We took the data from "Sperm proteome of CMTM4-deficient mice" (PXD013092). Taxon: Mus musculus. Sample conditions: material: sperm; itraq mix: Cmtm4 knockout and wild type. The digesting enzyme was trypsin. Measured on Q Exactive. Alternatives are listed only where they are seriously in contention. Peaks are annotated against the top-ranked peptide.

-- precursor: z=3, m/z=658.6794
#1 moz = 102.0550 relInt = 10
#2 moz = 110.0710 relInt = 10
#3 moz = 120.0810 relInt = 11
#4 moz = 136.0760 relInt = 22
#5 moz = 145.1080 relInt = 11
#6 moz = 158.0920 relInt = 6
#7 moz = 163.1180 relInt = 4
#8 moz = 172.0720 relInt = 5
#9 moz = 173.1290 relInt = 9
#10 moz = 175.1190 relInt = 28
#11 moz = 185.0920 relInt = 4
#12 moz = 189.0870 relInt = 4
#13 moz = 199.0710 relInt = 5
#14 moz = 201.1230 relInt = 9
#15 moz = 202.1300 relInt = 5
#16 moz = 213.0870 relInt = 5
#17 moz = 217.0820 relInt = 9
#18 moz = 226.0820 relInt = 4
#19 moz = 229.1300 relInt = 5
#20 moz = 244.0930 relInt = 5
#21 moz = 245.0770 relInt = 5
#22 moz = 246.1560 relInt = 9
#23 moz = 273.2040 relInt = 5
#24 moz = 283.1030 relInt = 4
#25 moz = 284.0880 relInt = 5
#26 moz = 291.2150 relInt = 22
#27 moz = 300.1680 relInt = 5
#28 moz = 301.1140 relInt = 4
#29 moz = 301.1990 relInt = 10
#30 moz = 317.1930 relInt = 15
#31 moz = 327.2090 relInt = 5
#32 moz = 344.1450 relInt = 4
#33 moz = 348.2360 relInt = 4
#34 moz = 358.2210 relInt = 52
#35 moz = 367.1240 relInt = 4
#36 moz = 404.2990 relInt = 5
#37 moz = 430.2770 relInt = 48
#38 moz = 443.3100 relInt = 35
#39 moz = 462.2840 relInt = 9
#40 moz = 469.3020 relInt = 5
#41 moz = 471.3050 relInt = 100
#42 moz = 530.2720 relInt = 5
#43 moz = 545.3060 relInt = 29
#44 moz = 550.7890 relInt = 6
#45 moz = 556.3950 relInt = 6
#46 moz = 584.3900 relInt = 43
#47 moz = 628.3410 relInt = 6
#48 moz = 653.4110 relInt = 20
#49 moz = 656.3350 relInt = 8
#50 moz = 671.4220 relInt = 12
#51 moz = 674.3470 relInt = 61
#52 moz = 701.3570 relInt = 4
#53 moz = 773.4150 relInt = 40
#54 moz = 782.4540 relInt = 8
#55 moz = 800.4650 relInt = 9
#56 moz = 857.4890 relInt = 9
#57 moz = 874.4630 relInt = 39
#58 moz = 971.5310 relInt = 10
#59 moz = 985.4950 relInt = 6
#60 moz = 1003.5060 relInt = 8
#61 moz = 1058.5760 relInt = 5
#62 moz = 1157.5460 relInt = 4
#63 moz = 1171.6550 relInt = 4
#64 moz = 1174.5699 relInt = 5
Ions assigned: imm. E at 102.06; intact tag at 145.11; y1-NH3+ at 158.09; internal GN at 172.07; internal IS-CO at 173.13; y1+ at 175.12; internal SE-CO at 189.09; internal SE-H2O at 199.07; internal IS at 201.12; b1+ at 202.13; internal SE at 217.08; internal NE-H2O at 226.08; y2-NH3+ at 229.13; internal NE at 244.09; internal ED at 245.08; y2+ at 246.16; a2+ at 273.20; internal EGN-H2O at 283.10; y3-NH3+ at 300.17; internal EGN at 301.11; b2+ at 301.20; y3+ at 317.19; internal VED at 344.15; b3+ at 358.22; y4+ at 430.28; a4+ at 443.31; b4+ at 471.31; y5+ at 545.31; a5+ at 556.40; b5+ at 584.39; b6-H2O+ at 653.41; y6-H2O+ at 656.34; b6+ at 671.42; y6+ at 674.35; y7+ at 773.42; b7-H2O+ at 782.45; b7+ at 800.47; b8+ at 857.49; y8+ at 874.46; b9+ at 971.53; y9-H2O+ at 985.50; y9+ at 1003.51; y11-NH3+ at 1157.55; y11+ at 1174.57
Best candidate: [iTRAQ4plex]-GVGIISEGNETVEDIAAR
Estimated probability: 0.99
Precursor mass error: -1.2 ppm
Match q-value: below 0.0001
Measured neutral mass: 1973.016 Da
Residues the ladder does not order: none